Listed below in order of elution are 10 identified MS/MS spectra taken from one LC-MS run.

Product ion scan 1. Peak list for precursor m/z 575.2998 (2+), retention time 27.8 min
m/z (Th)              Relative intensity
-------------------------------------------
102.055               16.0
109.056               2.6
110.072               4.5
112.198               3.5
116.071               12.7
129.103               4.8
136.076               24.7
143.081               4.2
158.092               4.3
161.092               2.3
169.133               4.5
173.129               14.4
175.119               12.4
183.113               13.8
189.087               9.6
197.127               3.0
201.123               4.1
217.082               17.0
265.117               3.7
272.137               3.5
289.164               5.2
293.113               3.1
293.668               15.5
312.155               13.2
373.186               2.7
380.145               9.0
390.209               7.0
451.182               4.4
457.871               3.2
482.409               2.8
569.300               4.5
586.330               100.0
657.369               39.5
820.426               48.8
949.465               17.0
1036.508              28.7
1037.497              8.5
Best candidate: ISEYAPVTNR
Confidence in the match: confident, 99%
Molecular formula: C50H80N14O17 | Error: +2.1 ppm | Share of listed intensity explained: 90% | Bonds covered: 8 of 9 | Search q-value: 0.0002 | Stretches of unproven order: P6-V7
Fragment assignments: imm. E 102.055 | imm. Y 136.076 | y1-NH3 158.092 | internal PV-CO 169.133 | a2 173.129 | y1 175.119 | b2-H2O 183.113 | internal SE-CO 189.087 | internal PV 197.127 | b2 201.123 | internal SE 217.082 | internal EY-CO 265.117 | y2-NH3 272.137 | y2 289.164 | internal EY 293.113 | y5^2+ 293.668 | b3-H2O 312.155 | y3-NH3 373.186 | internal SEY 380.145 | y3 390.209 | internal SEYA 451.182 | y5-NH3 569.300 | y5 586.330 | y6 657.369 | y7 820.426 | y8 949.465 | y9 1036.508

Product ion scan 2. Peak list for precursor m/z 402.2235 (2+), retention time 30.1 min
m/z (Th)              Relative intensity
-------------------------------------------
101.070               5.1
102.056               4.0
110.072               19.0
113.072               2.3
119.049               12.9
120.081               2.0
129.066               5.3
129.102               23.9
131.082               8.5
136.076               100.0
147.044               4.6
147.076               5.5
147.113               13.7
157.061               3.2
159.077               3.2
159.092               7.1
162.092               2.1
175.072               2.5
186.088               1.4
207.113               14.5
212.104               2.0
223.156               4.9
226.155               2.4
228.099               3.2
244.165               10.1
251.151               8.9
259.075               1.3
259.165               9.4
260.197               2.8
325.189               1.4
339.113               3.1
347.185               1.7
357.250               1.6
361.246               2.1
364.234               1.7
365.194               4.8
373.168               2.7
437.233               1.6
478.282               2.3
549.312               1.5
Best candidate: AGWQTLK
Confidence in the match: fairly confident, 90%
Molecular formula: C37H58N10O10 | Error: -1.6 ppm | Share of listed intensity explained: 19% | Bonds covered: 4 of 6 | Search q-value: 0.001 | Stretches of unproven order: A1-G2, W3-Q4
Fragment assignments: a2 101.070 | b2 129.066 | y1-H2O 129.102 | y1 147.113 | imm. W 159.092 | y2 260.197 | y3 361.246

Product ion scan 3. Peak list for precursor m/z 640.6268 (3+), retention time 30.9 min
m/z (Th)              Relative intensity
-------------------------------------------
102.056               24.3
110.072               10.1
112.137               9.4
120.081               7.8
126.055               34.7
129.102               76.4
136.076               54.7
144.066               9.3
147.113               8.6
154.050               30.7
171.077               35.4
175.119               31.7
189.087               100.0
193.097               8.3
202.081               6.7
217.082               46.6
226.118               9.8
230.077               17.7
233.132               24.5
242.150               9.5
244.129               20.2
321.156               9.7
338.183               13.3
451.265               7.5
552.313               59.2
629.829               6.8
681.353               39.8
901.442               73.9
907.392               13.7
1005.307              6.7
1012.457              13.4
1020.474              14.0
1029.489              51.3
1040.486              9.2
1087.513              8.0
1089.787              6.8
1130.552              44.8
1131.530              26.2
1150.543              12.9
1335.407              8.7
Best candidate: SENDTDKTQGYETLYR
Confidence in the match: confident, 99%
Molecular formula: C80H122N22O33 | Error: +2.1 ppm | Share of listed intensity explained: 62% | Bonds covered: 10 of 15 | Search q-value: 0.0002 | Stretches of unproven order: S1-E2, N3-D6, G10-Y11
Fragment assignments: imm. E 102.056 | imm. Y 136.076 | y1 175.119 | a2 189.087 | internal ND-CO 202.081 | b2 217.082 | internal ND 230.077 | internal DK 244.129 | y2-NH3 321.156 | y2 338.183 | y3 451.265 | y4 552.313 | y10^2+ 629.829 | y5 681.353 | y7 901.442 | y8-NH3 1012.457 | y8 1029.489 | y9 1130.552

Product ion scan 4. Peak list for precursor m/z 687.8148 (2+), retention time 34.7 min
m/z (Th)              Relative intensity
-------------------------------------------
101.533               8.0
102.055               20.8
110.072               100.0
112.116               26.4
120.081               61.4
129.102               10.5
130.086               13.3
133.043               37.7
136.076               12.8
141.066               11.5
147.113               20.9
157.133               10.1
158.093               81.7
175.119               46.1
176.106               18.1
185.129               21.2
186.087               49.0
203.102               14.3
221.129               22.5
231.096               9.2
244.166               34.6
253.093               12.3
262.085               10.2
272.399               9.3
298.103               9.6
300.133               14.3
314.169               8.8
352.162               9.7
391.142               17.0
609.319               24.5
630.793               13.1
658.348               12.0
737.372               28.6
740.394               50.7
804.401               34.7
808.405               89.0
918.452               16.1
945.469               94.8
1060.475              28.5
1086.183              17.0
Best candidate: NAEDHAQWFTR
Confidence in the match: confident, 99%
Molecular formula: C60H83N19O19 | Error: +2.8 ppm | Share of listed intensity explained: 56% | Bonds covered: 7 of 10 | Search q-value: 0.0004 | Stretches of unproven order: E3-D4, W8-T10
Fragment assignments: imm. E 102.055 | imm. H 110.072 | imm. F 120.081 | a2 158.093 | y1 175.119 | b2 186.087 | internal DH 253.093 | b3-NH3 298.103 | y4 609.319 | y10^2+ 630.793 | y5 737.372 | y6 808.405 | y7 945.469

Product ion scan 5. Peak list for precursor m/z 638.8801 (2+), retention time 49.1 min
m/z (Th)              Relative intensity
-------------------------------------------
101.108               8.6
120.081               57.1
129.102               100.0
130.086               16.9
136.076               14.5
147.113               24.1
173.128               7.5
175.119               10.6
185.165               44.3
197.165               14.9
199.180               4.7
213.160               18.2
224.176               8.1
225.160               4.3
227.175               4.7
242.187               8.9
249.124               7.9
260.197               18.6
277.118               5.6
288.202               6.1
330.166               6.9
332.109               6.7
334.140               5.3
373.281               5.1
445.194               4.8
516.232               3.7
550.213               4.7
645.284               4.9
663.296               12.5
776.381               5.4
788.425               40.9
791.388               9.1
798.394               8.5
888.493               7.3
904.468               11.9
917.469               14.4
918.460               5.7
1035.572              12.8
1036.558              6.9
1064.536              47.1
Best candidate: KLFADSELILK
Confidence in the match: confident, 99%
Molecular formula: C60H101N13O17 | Error: +1.4 ppm | Share of listed intensity explained: 52% | Bonds covered: 6 of 10 | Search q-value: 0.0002 | Stretches of unproven order: K1-L2, A4-E7
Fragment assignments: a1 101.108 | imm. F 120.081 | y1-H2O 129.102 | y1-NH3 130.086 | y1 147.113 | b2-H2O 224.176 | b2-NH3 225.160 | b2 242.187 | y2 260.197 | internal SEL 330.166 | internal DSE 332.109 | internal FAD 334.140 | y3 373.281 | internal DSEL 445.194 | b7 791.388 | y8 888.493 | b8 904.468 | y9 1035.572

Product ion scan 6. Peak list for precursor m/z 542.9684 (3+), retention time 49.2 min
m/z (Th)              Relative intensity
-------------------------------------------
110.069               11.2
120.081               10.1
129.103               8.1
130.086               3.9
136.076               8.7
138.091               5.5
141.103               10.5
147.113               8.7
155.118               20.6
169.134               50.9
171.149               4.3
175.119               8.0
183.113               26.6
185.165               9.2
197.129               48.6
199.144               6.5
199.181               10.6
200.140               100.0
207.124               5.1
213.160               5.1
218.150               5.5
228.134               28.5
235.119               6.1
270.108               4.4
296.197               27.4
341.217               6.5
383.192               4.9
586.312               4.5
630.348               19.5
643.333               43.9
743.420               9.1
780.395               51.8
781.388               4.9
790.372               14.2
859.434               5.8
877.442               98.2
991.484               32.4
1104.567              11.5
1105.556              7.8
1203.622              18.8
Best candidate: NLPVVINPHGGPWAR
Confidence in the match: confident, 99%
Molecular formula: C75H115N23O18 | Error: +2.7 ppm | Share of listed intensity explained: 74% | Bonds covered: 9 of 14 | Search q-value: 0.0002 | Stretches of unproven order: N1-L2, P3-V4, G11-A14
Fragment assignments: imm. H 110.069 | internal PV-CO 169.134 | internal VV-CO 171.149 | y1 175.119 | internal VI-CO 185.165 | internal PV 197.129 | internal VV 199.144 | a2 200.140 | internal PH-CO 207.124 | internal VI 213.160 | b2 228.134 | internal PH 235.119 | internal PVV 296.197 | y5 586.312 | y6 643.333 | y7 780.395 | y8 877.442 | y9 991.484 | y10 1104.567 | y11 1203.622

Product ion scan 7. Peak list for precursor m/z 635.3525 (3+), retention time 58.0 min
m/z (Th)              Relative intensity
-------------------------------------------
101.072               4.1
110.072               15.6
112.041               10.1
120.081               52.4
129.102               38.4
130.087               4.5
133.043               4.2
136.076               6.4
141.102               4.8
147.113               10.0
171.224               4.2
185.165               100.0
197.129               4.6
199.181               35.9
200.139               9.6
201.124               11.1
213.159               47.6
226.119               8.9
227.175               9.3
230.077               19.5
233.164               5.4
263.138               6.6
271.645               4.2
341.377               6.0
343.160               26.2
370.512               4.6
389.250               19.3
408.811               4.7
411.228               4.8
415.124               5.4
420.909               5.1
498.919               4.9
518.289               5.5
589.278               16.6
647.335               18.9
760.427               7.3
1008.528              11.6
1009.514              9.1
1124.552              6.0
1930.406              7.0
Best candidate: LVILDNLDFTIEENKK
Confidence in the match: fairly confident, 90%
Molecular formula: C86H142N20O28 | Error: +2.8 ppm | Share of listed intensity explained: 69% | Bonds covered: 6 of 15 | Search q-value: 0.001 | Stretches of unproven order: L1-V2, I3-D8, F9-I11, N14-K15
Fragment assignments: imm. F 120.081 | y1-H2O 129.102 | y1-NH3 130.087 | y1 147.113 | a2 185.165 | internal IL-CO 199.181 | b2 213.159 | internal IL 227.175 | internal DN 230.077 | internal LDN 343.160 | y3 389.250 | y4 518.289 | y5 647.335 | y8 1008.528

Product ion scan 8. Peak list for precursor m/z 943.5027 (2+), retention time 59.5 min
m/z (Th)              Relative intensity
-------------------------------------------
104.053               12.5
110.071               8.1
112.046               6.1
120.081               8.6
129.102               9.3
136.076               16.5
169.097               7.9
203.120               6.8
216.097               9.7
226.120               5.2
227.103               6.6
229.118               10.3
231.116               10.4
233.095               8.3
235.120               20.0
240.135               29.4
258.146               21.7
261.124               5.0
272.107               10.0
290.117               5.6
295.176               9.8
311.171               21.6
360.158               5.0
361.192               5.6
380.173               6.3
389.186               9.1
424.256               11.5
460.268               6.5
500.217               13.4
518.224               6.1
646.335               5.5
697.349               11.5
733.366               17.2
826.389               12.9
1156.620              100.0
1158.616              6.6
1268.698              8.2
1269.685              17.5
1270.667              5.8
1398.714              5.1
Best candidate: VGTMVELPAAALSADEIAK
Confidence in the match: fairly confident, 90%
Molecular formula: C82H140N20O28S | Error: +2.2 ppm | Share of listed intensity explained: 62% | Bonds covered: 8 of 18 | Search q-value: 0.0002 | Stretches of unproven order: V1-T3, P8-L12, A14-D15, E16-K19
Fragment assignments: imm. M 104.053 | a2 129.102 | internal PA 169.097 | internal MV-CO 203.120 | internal VE 229.118 | internal MV 231.116 | internal TM 233.095 | b3-H2O 240.135 | b3 258.146 | internal GTM 290.117 | internal PAAA 311.171 | internal MVE 360.158 | b4 389.186 | y4 460.268 | y6 646.335 | y7 733.366 | y12 1156.620 | y13 1269.685 | y14 1398.714

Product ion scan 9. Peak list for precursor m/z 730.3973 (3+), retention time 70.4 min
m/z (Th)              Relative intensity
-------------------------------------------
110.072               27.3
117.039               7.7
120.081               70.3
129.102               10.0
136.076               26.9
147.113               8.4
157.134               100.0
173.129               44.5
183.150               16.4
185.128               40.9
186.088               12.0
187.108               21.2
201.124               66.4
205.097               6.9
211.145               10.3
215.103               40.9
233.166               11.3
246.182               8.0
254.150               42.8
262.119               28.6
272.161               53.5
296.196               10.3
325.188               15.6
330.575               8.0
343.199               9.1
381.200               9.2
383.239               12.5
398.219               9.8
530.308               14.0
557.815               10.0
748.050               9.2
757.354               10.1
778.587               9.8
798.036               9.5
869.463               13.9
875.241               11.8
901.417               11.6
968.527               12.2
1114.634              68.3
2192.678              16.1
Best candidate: ALSLAFGGAESAPINFLFHVK
Confidence in the match: fairly confident, 90%
Molecular formula: C104H157N25O27 | Error: +0.9 ppm | Share of listed intensity explained: 73% | Bonds covered: 7 of 20 | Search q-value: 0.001 | Stretches of unproven order: A1-L2, L4-A12, P13-L17
Fragment assignments: imm. H 110.072 | imm. F 120.081 | y1-H2O 129.102 | y1 147.113 | a2 157.134 | internal LS-CO 173.129 | internal PI-CO 183.150 | b2 185.128 | internal GGA 186.088 | internal LS 201.124 | internal FG 205.097 | internal PI 211.145 | y2 246.182 | b3-H2O 254.150 | internal NF 262.119 | b3 272.161 | internal PIN 325.188 | y3 383.239 | internal LFH 398.219 | y4 530.308 | y9^2+ 557.815 | y9 1114.634

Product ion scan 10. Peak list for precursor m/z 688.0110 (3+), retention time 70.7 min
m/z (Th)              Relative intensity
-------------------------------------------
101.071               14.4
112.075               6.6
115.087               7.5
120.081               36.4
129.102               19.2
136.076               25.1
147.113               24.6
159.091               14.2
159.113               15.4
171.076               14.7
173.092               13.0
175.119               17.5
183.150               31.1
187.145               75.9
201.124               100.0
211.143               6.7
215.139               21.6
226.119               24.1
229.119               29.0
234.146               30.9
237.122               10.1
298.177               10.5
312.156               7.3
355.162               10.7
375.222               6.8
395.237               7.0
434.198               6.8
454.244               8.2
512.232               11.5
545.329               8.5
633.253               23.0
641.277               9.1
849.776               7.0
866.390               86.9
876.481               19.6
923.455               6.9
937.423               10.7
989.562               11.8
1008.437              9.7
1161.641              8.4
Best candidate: DLTSPIWGALAAPQEYDSK
Confidence in the match: fairly confident, 90%
Molecular formula: C93H140N22O31 | Error: +2.8 ppm | Share of listed intensity explained: 74% | Bonds covered: 7 of 18 | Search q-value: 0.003 | Stretches of unproven order: D1-L2, T3-A11, P13-Q14, Y16-D17
Fragment assignments: imm. Q 101.071 | y1-H2O 129.102 | imm. Y 136.076 | y1 147.113 | imm. W 159.091 | internal PI-CO 183.150 | internal LT-CO 187.145 | a2 201.124 | internal PI 211.143 | internal LT 215.139 | internal PQ 226.119 | b2 229.119 | y2 234.146 | internal SPI 298.177 | b3-H2O 312.156 | internal PQE 355.162 | internal PIWG 454.244 | y4 512.232 | internal PQEYD 633.253 | y5 641.277 | y7 866.390 | b9-H2O 923.455 | y8 937.423

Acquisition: Experimental condition: organism: Treponema pedis; material: cell pellet. Digestion protease: trypsin. MS instrument: Q Exactive.